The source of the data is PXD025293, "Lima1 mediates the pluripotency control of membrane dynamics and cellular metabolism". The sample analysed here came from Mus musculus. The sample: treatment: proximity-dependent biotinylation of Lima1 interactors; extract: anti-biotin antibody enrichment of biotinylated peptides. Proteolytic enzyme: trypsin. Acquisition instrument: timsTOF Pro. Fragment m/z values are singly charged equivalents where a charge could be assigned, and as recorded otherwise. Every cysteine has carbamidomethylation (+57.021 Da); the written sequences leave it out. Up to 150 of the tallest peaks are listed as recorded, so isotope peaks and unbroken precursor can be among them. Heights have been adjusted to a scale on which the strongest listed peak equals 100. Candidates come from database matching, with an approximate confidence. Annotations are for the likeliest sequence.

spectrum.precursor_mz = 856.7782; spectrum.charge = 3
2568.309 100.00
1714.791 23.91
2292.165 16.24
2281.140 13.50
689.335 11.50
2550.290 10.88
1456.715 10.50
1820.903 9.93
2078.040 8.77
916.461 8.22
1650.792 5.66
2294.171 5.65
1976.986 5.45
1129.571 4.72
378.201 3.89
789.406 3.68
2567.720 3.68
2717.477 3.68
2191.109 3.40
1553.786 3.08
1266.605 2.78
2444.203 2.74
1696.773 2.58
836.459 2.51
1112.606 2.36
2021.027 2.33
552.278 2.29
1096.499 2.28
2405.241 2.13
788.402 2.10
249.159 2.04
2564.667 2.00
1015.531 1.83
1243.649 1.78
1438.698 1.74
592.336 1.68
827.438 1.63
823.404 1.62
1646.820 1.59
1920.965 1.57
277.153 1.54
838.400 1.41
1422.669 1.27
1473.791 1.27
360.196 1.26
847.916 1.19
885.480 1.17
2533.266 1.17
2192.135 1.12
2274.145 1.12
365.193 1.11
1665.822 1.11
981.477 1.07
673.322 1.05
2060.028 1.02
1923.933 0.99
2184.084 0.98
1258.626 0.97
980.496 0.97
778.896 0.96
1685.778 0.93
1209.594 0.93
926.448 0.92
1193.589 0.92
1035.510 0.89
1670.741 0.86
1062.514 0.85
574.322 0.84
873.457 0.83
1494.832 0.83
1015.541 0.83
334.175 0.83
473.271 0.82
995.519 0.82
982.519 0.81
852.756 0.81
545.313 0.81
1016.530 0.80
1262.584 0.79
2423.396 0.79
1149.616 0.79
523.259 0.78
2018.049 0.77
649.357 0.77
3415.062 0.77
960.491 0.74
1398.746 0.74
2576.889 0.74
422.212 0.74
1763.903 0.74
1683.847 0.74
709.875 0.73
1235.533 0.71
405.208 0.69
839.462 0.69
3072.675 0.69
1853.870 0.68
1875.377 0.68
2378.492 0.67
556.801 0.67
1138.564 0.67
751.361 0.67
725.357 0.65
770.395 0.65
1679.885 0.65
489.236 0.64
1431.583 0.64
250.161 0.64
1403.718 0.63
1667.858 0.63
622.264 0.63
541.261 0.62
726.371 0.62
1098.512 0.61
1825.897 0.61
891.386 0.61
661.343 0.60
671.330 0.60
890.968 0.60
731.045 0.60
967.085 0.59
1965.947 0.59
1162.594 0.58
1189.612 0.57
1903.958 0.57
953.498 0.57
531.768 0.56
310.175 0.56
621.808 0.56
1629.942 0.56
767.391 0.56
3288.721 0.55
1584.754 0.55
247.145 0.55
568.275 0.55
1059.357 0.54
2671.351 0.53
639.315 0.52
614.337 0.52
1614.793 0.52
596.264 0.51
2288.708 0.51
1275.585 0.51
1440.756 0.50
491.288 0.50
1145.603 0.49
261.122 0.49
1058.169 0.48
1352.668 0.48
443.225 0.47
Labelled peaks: 405.21 [y3] | 552.28 [y4] | 689.34 [y5] | 788.40 [y6] | 916.46 [y7] | 1015.53 [y8] | 1129.57 [y9] | 1258.63 [y10] | 1456.72 [y12] | 1683.85 [y14] | 1820.90 [y15] | 960.49 [y16 2+] | 1976.99 [y17] | 2078.04 [y18] | 2191.11 [y19] | 731.05 [y19 3+] | 2292.17 [y20] | 2405.24 [y21] | 277.15 [b2] | 378.20 [b3] | 491.29 [b4] | 592.34 [b5] | 649.36 [b6] | 885.48 [b8] | 1112.61 [b10] | 556.80 [b10 2+] | 1553.79 [b14] | 890.97 [b16 2+] | 671.33 [y5-H2O] | 770.40 [y6-H2O] | 1438.70 [y12-H2O] | 1665.82 [y14-H2O] | 2060.03 [y18-H2O] | 2274.15 [y20-H2O] | 360.20 [b3-H2O] | 473.27 [b4-H2O] | 574.32 [b5-H2O] | 995.52 [b9-H2O] | 1763.90 [b16-NH3] | 249.16 [a2] | 2568.31 [prec] | 365.19 [int. VHQ] | 422.21 [int. GVHQ] | 541.26 [int. PTENV] | 250.16 [a2 isotope] | 1016.53 [y8 isotope]
Sequences that fit:
1. YITLTGVHQVPTENVQVHFTER: 0.99
Modifications: none; Molecular formula: C115H178N32O35; Error: -0.2 ppm; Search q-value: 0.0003; Termini: one end was not made by the enzyme